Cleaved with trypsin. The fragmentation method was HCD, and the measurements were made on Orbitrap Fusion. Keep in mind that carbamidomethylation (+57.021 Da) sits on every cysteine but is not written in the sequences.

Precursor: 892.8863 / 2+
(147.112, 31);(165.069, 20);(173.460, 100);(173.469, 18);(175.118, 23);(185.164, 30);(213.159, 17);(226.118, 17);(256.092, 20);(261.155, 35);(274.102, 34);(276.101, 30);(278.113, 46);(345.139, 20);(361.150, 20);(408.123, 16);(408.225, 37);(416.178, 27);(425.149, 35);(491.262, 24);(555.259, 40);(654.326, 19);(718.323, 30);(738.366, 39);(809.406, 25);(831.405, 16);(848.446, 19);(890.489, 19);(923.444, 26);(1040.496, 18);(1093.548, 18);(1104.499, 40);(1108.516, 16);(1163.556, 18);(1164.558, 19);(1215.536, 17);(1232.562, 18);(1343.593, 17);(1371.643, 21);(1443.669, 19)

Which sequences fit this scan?
- YNM[Oxidation]QQGTDIYM[Oxidation]FNK (0.99)

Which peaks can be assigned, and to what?
y1 at 147.112; y2 at 261.155; y3 at 408.225; y4 at 555.259; y5 at 718.323; y6 at 831.405; y9 at 1104.499; y10 at 1232.562; b2 at 278.113; b3 at 425.149; y4-CH4SO at 491.262; y5-CH4SO at 654.326; y10-NH3 at 1215.536; y11-NH3 at 1343.593; b3-CH4SO at 361.150; b3-NH3 at 408.123; internal-GTD-H2O at 256.092; internal-GTD at 274.102